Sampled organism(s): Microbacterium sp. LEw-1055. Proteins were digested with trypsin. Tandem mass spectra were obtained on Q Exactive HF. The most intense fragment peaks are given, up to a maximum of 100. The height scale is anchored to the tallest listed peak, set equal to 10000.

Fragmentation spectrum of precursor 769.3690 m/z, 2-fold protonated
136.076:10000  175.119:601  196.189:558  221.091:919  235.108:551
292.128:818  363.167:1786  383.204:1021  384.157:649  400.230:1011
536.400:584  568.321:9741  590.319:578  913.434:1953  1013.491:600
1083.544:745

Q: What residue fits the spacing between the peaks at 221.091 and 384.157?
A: The step is 163.066; tyrosine (Y) has residue mass 163.063 and matches it.

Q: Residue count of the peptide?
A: Peptide length = 15 residues.

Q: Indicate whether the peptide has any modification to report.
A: No.

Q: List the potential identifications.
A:
1. YGYAAVTEDPAPGAR, probability 0.99

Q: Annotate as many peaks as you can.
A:
ion	m/z
Y immonium	136.076
y6	568.321
y9	913.434
internal-GYAA	363.167
y4-NH3	383.204
y4	400.230
b2	221.091
internal-GYA	292.128
y11	1083.544
b3	384.157
y1	175.119
internal-YA	235.108